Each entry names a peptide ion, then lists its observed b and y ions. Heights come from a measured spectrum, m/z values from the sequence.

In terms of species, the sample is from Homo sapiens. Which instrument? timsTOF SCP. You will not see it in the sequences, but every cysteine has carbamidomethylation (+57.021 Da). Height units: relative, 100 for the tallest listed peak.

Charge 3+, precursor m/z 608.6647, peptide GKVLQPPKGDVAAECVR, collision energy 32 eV
263.671	100	b5 2+
274.187	23	y2
285.192	99	b3
398.276	39	b4
434.218	84	y3
510.795	80	b10 2+
526.335	45	b5
552.777	64	y10 2+
560.330	53	b11 2+
563.261	59	y4
601.303	55	y11 2+
634.298	44	y5
649.830	90	y12 2+
705.335	63	y6
770.401	70	y14 2+
804.403	30	y7
819.935	33	y15 2+
919.430	30	y8
976.452	50	y9
1201.599	16	y11

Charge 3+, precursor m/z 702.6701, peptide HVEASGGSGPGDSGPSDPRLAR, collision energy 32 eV
237.135	51	b2
306.701	100	y5 2+
366.177	35	b3
437.214	63	b4
524.246	28	b5
612.394	40	y5
614.307	72	y12 2+
870.917	39	y19 2+
935.438	26	y20 2+
968.527	10	y9

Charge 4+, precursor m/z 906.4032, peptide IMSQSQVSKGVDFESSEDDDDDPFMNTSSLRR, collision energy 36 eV
245.132	26	b2
332.164	49	b3
360.212	19	y6 2+
460.222	12	b4
547.254	35	b5
604.814	100	y10 2+
630.816	40	b12 2+
662.327	9	y11 2+
675.313	30	b6
704.350	36	b13 2+
719.841	33	y12 2+
774.381	9	b7
777.354	25	y13 2+
812.388	17	b15 2+
833.459	21	y7
834.868	21	y14 2+
861.413	21	b8
892.381	13	y15 2+
989.508	11	b9
1000.419	20	y17 2+
1043.935	30	y18 2+
1108.456	18	y19 2+
1145.598	16	b11
1208.620	12	y10
1289.038	10	y22 2+

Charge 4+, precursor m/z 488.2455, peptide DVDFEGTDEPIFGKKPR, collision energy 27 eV
272.172	59	y2
330.130	63	b3
366.729	41	y6 2+
400.267	71	y3
423.271	100	y7 2+
471.798	59	y8 2+
477.198	71	b4
528.362	89	y4
585.383	71	y5
593.833	75	y10 2+
672.867	25	y12 2+
732.452	71	y6
764.310	10	b7
942.588	38	y8

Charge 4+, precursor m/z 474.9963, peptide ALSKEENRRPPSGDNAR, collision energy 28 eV
246.156	76	y2
360.199	44	y3
475.226	100	y4
485.247	99	y9 2+
529.298	75	b5
532.247	36	y5
563.297	57	y10 2+
619.279	63	y6
658.341	69	b6
683.365	81	b12 2+
716.332	41	y7
749.361	48	y13 2+
769.390	50	b14 2+
772.384	39	b7
813.385	46	y8
813.409	43	y14 2+
856.925	74	y15 2+

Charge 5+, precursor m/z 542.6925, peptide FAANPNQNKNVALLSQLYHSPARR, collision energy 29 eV
219.113	58	b2
290.150	45	b3
404.193	44	b4
443.736	92	y7 2+
493.246	47	b9 2+
499.310	36	y4
500.278	100	y8 2+
501.246	85	b5
550.268	72	b10 2+
564.307	44	y9 2+
586.342	21	y5
599.802	42	b11 2+
607.823	81	y10 2+
615.289	22	b6
664.365	56	y11 2+
720.907	57	y12 2+
756.426	51	y13 2+
886.464	9	y7